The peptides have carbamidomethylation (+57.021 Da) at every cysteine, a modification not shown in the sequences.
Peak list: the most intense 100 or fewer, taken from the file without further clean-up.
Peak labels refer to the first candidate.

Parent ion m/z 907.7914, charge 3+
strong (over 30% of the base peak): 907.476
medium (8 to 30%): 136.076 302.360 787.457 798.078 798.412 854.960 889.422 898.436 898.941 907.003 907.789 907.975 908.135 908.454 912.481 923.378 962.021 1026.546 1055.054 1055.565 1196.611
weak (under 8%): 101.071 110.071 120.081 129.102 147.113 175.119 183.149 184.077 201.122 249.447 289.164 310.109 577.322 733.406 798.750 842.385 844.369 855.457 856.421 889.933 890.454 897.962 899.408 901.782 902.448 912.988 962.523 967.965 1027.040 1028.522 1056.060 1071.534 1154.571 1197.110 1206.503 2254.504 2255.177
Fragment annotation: 175.12 y1 +R | 577.32 y5 | 289.16 y5 2+ | 787.46 y7 +PL | 733.41 y14 2+ | 912.48 y17 2+ +DSR | 962.02 y18 2+ +V | 1026.55 y19 2+ +E | 1055.05 y20 2+ +G | 1196.61 y22 2+ +PW | 967.97 b20 2+ | 901.78 prec-H2O 3+ | 907.79 prec 3+ | 110.07 H immonium | 912.99 y17 2+ M+1 | 962.52 y18 2+ M+1 | 1027.04 y19 2+ M+1 | 1055.57 y20 2+ M+1 | 1056.06 y20 2+ M+2 | 1197.11 y22 2+ M+1
Possible sequences: {"GTGGGPWGEVDSRPPWGGALPLPPAHR": "90%"}
Formula: C123H181N37O34
Monoisotopic mass: 2720.3572 Da
Precursor mass error: -1.8 ppm
Backbone bonds with an ion: 9 of 26
Protein: Protein FAM83E (FAM83E, Q2M2I3)
Species: Homo sapiens
Precursor neutral mass: 2720.352 Da

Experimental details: Sampled organism(s): Homo sapiens. Experimental condition: material: cultured breast cancer cells; fraction: 01. Digestion enzyme: trypsin. Fragmented by HCD.